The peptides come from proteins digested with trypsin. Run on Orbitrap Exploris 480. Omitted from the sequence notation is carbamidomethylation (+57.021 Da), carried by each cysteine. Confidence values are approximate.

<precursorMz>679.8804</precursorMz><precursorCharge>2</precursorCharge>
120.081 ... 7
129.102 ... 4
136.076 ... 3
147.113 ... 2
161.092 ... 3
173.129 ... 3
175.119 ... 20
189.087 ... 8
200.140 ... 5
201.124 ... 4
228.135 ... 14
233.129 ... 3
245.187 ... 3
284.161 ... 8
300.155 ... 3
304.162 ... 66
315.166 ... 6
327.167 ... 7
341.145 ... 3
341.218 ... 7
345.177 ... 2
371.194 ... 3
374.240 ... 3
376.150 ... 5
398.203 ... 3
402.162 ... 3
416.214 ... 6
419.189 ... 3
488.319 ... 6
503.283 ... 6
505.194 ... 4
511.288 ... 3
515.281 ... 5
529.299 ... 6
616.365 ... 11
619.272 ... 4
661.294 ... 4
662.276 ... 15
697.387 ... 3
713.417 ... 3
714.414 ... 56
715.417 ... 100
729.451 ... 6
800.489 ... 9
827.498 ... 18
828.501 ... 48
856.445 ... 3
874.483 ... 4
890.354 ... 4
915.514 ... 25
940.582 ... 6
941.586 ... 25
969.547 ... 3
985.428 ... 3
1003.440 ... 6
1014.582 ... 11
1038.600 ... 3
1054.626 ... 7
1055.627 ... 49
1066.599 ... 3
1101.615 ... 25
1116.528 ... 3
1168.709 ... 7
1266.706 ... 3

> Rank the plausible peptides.
SGISVDAIIEQVK 0.99

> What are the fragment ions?
1101.615 is y10, 915.514 is y8, 616.365 is y5, 1014.582 is y9, 800.489 is y7, 327.167 is b4-18, 729.451 is y6, 503.283 is y4, 129.102 is y1-18, 374.240 is y3, 147.113 is y1, 345.177 is b4
Probable co-eluting peptide: TSINLLPETVLR (2+, m/z 678.40): 175.119 is y1, 189.087 is b2, 416.214 is b4, 488.319 is y4, 529.299 is b5, 714.414 is y6, 827.498 is y7, 940.582 is y8, 1054.626 is y9